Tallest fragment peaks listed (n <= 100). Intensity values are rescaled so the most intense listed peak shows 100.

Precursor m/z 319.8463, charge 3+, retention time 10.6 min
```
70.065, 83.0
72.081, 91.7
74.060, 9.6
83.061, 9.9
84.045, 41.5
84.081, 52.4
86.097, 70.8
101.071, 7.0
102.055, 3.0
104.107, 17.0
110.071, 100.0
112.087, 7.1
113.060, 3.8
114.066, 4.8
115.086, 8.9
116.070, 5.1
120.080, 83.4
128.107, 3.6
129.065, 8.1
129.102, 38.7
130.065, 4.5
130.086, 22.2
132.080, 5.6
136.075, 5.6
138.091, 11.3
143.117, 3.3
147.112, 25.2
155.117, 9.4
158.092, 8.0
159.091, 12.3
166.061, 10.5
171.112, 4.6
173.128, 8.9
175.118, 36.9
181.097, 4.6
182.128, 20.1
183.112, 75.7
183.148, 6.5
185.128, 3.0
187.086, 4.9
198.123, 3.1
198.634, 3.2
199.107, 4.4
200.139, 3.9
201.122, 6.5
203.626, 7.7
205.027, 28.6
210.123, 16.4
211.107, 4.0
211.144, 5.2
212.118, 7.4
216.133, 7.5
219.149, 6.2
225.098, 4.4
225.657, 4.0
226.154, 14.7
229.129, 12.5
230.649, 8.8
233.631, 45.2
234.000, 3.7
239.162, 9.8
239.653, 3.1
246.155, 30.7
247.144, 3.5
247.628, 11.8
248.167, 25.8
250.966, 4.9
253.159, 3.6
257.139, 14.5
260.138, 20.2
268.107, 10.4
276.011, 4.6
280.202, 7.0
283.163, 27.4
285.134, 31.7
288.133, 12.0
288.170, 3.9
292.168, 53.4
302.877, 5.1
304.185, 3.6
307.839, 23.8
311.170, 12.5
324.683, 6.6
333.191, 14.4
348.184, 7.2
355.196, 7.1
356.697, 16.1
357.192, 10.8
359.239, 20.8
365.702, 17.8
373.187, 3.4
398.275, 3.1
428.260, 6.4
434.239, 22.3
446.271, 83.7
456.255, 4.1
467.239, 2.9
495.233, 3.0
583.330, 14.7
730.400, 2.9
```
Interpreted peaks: 175.118 y1+ +R, 246.155 y2+ +A, 359.239 y3+ +L, 446.271 y4+ +S, 583.330 y5+ +H, 292.168 y5++, 730.400 y6+ +F, 365.702 y6++, 158.092 y1-NH3+, 229.129 y2-NH3+, 428.260 y4-H2O+, 283.163 y5-H2O++, 210.123 b2-H2O+, 211.107 b2-NH3+, 357.192 b3-H2O+, 495.233 b4-NH3+, 247.628 b4-H2O++, 101.071 a1+, 200.139 a2+, 173.128 int. SL-CO, 183.112 int. SL-H2O, 185.128 int. LA, 201.122 int. SL, 219.149 int. VF-CO, 225.098 int. HS, 247.144 int. VF, 257.139 int. FH-CO, 285.134 int. FH, 72.081 immonium V, 84.045 immonium Q-NH3, 86.097 immonium L/I, 110.071 immonium H, 112.087 immonium R-NH3, 120.080 immonium F
Shortlist: {"QVFHSLAR": "99%"}
Elemental formula: C43H68N14O11; Precursor error: -2.2 ppm; Backbone bonds with an ion: 6 of 7; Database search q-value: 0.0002; From protein: Cullin-associated NEDD8-dissociated protein 2 (Cand2, Q6ZQ73); Order not fixed by the main ion series: Q1-V2

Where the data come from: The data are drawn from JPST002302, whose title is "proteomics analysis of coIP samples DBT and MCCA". The sample is from Mus musculus. Conditions of this sample: genotype: wild type; treatment: anti-MCCA antibody pull-down. Digested with trypsin. How were the spectra acquired? On Q Exactive, using HCD.